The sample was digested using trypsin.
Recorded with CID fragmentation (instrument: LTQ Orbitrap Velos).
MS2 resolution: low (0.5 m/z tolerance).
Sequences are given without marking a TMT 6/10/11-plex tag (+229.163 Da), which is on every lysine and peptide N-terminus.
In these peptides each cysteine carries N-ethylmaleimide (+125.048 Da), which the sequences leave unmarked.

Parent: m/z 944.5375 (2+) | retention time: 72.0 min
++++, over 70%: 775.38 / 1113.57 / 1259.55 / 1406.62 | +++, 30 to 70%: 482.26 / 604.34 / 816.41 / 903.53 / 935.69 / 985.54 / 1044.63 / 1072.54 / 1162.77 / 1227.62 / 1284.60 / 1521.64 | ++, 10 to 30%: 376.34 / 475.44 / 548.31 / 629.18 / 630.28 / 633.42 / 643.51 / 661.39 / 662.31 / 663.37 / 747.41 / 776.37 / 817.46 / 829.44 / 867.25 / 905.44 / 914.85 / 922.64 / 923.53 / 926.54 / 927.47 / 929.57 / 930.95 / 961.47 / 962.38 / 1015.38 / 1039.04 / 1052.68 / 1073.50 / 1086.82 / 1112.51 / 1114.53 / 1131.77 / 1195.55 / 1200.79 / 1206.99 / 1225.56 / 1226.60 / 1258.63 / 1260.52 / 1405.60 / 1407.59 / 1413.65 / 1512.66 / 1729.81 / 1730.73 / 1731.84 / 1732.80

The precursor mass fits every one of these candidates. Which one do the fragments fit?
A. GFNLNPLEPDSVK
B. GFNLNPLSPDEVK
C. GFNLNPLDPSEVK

Option B. Looking at matched b and y ions, we get 12 for A, 15 for B and 13 for C.

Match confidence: confident, 99%
Explained peaks: y1 = 376.34 | y2 = 475.44 | b3 = 548.31 | y3 = 604.34 | a4 = 633.42 | b4 = 661.39 | a5 = 747.41 | b5 = 775.38 | b5 isotope = 776.37 | y5 = 816.41 | y5 isotope = 817.46 | y6 = 903.53 | prec-H2O++ = 935.69 | b7 = 985.54 | b8 = 1072.54 | b8 isotope = 1073.50 | y8 = 1113.57 | y8 isotope = 1114.53 | y9 = 1227.62 | b10 = 1284.60 | b11 = 1413.65 | b12 = 1512.66